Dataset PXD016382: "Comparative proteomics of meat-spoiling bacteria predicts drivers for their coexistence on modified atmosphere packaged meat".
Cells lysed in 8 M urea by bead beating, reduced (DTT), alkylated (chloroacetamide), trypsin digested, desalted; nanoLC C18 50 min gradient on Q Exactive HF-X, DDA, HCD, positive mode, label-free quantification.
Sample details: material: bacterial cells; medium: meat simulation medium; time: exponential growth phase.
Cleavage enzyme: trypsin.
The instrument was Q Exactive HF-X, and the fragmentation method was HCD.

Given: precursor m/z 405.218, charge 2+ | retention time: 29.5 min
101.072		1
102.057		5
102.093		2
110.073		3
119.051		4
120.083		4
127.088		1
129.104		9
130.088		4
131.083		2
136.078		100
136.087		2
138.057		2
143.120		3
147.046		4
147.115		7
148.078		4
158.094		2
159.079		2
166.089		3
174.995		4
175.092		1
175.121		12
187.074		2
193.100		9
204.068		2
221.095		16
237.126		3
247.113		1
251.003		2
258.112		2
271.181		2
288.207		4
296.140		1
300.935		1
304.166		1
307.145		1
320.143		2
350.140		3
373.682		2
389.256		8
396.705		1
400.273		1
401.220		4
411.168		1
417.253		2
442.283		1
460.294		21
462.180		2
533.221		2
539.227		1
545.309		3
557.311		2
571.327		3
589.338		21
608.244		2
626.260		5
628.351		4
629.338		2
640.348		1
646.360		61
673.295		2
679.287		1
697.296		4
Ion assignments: 136.078 (imm(Y)), 646.360 (y(6)), 460.294 (y(4)), 589.338 (y(5)), 221.095 (b(2)), 175.121 (y(1)), 193.100 (a(2)), 389.256 (y(3)), 102.057 (imm(E)), 288.207 (y(2)), 628.351 (y(6)-H2O), 350.140 (b(3)), 571.327 (y(5)-H2O), 258.112 (internal GEA), 187.074 (internal GE), 629.338 (y(6)-NH3), 271.181 (y(2)-NH3), 158.094 (y(1)-NH3), 159.079 (internal GE-CO), 396.705 (p-NH3 2+), 442.283 (y(4)-H2O)
Sequences that fit:
  YGEATLR [99%]
Mods: none | Chemical formula: C35H56N10O12 | Intensity explained: 72% | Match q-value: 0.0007 | Protein: Foldase protein PrsA (prsA, A0A2R7ZZ56) | Order taken from the database: none